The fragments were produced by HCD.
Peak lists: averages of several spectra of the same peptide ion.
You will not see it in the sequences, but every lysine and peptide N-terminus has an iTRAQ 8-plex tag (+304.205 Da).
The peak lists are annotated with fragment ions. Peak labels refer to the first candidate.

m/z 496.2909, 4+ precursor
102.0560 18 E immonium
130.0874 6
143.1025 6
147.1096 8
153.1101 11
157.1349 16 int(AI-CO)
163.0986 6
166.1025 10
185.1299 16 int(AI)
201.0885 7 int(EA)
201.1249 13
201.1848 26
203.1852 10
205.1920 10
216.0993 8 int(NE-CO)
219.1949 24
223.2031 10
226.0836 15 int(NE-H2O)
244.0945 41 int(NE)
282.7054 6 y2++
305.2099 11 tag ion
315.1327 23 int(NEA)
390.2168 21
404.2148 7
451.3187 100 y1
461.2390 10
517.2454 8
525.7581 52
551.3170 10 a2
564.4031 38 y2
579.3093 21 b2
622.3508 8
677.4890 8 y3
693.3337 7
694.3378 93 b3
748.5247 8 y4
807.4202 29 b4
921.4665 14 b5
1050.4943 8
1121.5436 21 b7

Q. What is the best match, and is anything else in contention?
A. Q(-17.03)YDINEAIALLK
Confidence: 99%

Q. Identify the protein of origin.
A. Large ribosomal subunit protein uL1 (rplA, P0A7L0), residues 20 to 31.

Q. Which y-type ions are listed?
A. y1, y2, y3 and y4.